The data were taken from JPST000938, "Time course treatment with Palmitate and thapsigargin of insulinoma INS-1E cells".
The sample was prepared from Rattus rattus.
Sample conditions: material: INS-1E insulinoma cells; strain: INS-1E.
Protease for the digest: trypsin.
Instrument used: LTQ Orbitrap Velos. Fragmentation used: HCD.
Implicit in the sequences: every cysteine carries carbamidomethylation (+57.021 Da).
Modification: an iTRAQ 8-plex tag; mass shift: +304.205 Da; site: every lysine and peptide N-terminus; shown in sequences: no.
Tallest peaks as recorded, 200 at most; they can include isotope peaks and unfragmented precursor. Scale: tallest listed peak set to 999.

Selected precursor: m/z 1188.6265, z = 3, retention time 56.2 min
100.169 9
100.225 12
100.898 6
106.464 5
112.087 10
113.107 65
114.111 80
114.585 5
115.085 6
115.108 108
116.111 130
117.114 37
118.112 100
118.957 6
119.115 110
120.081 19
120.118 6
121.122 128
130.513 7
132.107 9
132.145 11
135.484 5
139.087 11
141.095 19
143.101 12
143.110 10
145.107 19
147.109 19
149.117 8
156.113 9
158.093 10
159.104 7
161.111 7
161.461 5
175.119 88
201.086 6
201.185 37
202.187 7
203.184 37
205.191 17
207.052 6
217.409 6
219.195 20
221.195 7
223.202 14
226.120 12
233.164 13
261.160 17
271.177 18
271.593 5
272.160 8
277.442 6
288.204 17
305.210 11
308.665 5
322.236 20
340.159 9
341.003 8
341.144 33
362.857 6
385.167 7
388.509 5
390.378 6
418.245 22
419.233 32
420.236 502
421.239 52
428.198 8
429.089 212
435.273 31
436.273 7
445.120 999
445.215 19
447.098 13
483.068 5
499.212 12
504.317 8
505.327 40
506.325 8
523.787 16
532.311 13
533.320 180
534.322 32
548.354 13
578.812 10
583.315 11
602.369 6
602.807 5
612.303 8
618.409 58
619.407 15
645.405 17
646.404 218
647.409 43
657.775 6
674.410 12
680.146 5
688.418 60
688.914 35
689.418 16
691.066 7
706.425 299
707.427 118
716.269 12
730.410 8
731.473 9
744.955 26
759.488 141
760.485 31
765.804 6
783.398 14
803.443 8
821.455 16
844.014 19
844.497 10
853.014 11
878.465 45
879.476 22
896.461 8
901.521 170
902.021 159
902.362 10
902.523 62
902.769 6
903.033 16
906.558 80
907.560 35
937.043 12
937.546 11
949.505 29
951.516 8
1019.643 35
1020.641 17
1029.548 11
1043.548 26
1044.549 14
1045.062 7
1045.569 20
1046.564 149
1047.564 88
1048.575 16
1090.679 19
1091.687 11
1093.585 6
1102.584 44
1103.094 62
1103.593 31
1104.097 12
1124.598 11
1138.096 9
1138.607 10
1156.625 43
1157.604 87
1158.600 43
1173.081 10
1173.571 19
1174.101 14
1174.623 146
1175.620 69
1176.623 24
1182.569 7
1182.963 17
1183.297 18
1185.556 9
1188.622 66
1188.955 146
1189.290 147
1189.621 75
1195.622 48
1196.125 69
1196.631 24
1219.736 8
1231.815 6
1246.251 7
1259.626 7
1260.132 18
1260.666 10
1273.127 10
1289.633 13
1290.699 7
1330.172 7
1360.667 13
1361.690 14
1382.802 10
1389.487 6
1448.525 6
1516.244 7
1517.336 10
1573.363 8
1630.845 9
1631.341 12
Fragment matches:
ion	m/z
imm. R-NH3	112.09
reporter ion	113.11
reporter ion	114.11
reporter ion	115.11
reporter ion	116.11
reporter ion	117.11
reporter ion	118.11
reporter ion	119.12
reporter ion	120.12
reporter ion	121.12
y1-NH3	158.09
y1	175.12
AE internal	201.09
QP internal	226.12
LF-CO internal	233.16
LF internal	261.16
y2-NH3	271.18
SAI internal	272.16
y2	288.20
whole tag	305.21
DQP internal	341.14
PTDA internal	385.17
y3-NH3	418.25
SAIF internal	419.23
b1	420.24
b1 M+1	421.24
y3	435.27
y3 M+1	436.27
PAGDSA internal	499.21
a2	505.33
a2 M+1	506.33
y10^2	523.79
b2	533.32
b2 M+1	534.32
y4	548.35
y11-H2O^2	578.81
y5-NH3	602.37
a3	618.41
a3 M+1	619.41
b3	646.40
b3 M+1	647.41
b9^2	688.42
b9^2 M+1	688.91
b9^2 M+2	689.42
y6	706.43
y6 M+1	707.43
b10^2	744.96
b4	759.49
b4 M+1	760.49
y7-H2O	803.44
y7	821.46
b12^2	844.01
y8	878.47
y8 M+1	879.48
b13^2	901.52
b13^2 M+1	902.02
b13^2 M+2	902.52
b13^2 M+3	903.03
b5	906.56
b5 M+1	907.56
b14^2	937.04
b14^2 M+1	937.55
y9	949.51
b6	1019.64
b6 M+1	1020.64
y10-NH3	1029.55
y10	1046.56
y10 M+1	1047.56
y10 M+2	1048.58
b7	1090.68
b7 M+1	1091.69
b17-H2O^2	1093.59
b17^2	1102.58
b17^2 M+1	1103.09
b17^2 M+2	1103.59
b17^2 M+3	1104.10
b18^2	1138.10
b18^2 M+1	1138.61
y11-H2O	1156.63
y11-NH3	1157.60
y11-NH3 M+1	1158.60
y22^2	1173.08
y22^2 M+1	1173.57
y11	1174.62
y11 M+1	1175.62
y11 M+2	1176.62
p-NH3^3	1182.96
p-NH3^3 M+1	1183.30
p^3	1188.62
p^3 M+1	1188.96
p^3 M+2	1189.29
p^3 M+3	1189.62
b19^2	1195.62
b19^2 M+1	1196.13
b19^2 M+2	1196.63
b8	1219.74
b20^2	1259.63
b20^2 M+1	1260.13
y24^2	1273.13
y12	1289.63
y13	1360.67
y13 M+1	1361.69
y28^2	1516.24
Putative peptide: DLLLFLAERLPTDASEDADQPAGDSAIFLR
Chance of being right: 99%
Alternative assignments: n/a
PTMs: only the fixed ones; Chemical formula: C151[13C]7H251N40[15N]O52; Mass error: +3.2 ppm; Intensity explained: 72%; Bonds covered: 25 of 29; Protein match: Coiled-coil domain-containing protein 22 (Ccdc22, P86182); Protein positions: 99-128; Order not fixed by the main ion series: P11-T12, S15-D17, S25-A26